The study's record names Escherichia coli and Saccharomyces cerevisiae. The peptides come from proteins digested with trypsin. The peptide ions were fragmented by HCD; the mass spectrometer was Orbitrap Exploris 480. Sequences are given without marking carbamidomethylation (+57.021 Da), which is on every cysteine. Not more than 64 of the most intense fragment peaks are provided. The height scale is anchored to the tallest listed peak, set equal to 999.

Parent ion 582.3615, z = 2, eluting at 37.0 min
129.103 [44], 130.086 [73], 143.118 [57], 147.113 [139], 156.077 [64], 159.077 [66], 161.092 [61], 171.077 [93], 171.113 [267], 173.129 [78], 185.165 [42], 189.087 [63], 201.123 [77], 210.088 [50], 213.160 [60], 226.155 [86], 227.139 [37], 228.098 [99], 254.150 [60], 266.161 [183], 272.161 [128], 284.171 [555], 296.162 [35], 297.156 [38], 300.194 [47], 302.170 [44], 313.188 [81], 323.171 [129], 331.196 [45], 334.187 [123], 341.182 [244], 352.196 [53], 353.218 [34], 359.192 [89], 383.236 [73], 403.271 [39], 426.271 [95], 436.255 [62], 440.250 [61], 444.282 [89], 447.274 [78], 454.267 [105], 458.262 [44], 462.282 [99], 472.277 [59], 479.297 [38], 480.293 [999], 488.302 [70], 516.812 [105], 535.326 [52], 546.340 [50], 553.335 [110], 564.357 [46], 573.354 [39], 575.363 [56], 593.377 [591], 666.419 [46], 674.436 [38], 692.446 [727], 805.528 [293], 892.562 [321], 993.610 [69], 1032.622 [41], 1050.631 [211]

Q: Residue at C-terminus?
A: Lysine, symbol K.

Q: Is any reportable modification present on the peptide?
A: Modifications to report: none.

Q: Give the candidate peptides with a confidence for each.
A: {"LGTSLVLPVHK": 0.99}

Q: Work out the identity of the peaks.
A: y4 480.293; y6 692.446; y5 593.377; y2 284.171; y8 892.562; y7 805.528; b2 171.113; b4-H2O 341.182; y10 1050.631; y2-H2O 266.161; y1 147.113; b3 272.161; PVH internal 334.187; b6-H2O 553.335; b5-H2O 454.267; y10-H2O++ 516.812; y4-H2O 462.282; TS-H2O internal 171.077; a5 444.282; b4 359.192; SL-CO internal 173.129; LPVH internal 447.274; SL internal 201.123; y3 383.236; y1-NH3 130.086; y9-H2O++ 488.302; y9 993.610; GT internal 159.077; TS internal 189.087; TS-CO internal 161.092; b3-H2O 254.150; LV internal 213.160; b5 472.277; a2 143.118; SLV internal 300.194; b7-H2O 666.419; a4 331.196; y1-H2O 129.103; TSL internal 302.170; LV-CO internal 185.165; y10-H2O 1032.622; prec-H2O++ 573.354; y7++ 403.271

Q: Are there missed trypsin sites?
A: No site was missed.

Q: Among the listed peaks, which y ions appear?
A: y1, y2, y3, y4, y5, y6, y7, y8, y9 and y10.